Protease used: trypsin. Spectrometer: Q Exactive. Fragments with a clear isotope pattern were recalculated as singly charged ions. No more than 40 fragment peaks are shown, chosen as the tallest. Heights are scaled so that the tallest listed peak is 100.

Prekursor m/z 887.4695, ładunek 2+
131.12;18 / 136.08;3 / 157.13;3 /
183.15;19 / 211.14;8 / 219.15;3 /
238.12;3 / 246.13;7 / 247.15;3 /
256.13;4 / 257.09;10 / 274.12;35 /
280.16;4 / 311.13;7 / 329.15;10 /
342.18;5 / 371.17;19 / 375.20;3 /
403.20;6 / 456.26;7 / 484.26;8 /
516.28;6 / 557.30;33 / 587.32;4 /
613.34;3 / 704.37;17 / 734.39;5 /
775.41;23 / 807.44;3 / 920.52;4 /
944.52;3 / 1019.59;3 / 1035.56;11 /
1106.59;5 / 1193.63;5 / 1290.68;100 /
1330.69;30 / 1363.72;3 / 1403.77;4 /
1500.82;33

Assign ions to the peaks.
y5 557.30 | y6 704.37 | y7 775.41 | y9 1035.56 | y10 1106.59 | y11 1193.63 | y12 1290.68 | y13 1403.77 | y14 1500.82 | b2 274.12 | b3 371.17 | b4 484.26 | a2 246.13 | a4 456.26 | int(PL-28) 183.15 | int(PL) 211.14 | int(PSA-18) 238.12 | int(PSA) 256.13 | int(PSAF) 403.20 | int(PSAFI) 516.28 | int(PSAFIA) 587.32 | int(PLPSAF) 613.34

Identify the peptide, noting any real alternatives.
LC(+57.02)PLPSAFIAFPNQAK (0.99)